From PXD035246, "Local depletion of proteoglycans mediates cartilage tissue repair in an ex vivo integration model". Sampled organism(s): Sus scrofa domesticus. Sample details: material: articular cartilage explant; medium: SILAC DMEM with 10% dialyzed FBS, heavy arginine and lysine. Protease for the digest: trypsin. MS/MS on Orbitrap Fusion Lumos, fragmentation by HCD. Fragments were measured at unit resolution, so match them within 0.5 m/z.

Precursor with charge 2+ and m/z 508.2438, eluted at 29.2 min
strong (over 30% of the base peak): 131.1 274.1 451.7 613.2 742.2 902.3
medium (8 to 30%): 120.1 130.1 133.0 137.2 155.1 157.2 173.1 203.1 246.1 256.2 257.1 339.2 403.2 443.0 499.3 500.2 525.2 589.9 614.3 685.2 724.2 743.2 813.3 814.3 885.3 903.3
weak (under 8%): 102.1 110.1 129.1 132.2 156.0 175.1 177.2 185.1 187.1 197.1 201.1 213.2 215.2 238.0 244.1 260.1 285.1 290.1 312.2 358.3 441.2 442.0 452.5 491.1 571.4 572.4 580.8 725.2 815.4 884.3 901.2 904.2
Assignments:
155.1 y1 +K(+8.01)
256.2 y2 +T
613.2 y5 +NGW
742.2 y6 +E
902.3 y7 +C(+57.02)
451.7 y7 2+
274.1 b2 +LC(+57.02)
403.2 b3 +E
137.2 y1-H2O
884.3 y7-H2O
885.3 y7-NH3
246.1 a2
614.3 y5 M+1
903.3 y7 M+1
Call: LC(+57.02)ENGWTK(+8.01)
ID confidence: 99%
Other contenders: nothing close
Mods: carbamidomethylation on C2 and a heavy SILAC label on K8
Error: +4.6 ppm
Matched intensity: 48%
Bonds covered: 5 of 7
Precursor neutral mass: 1014.473 Da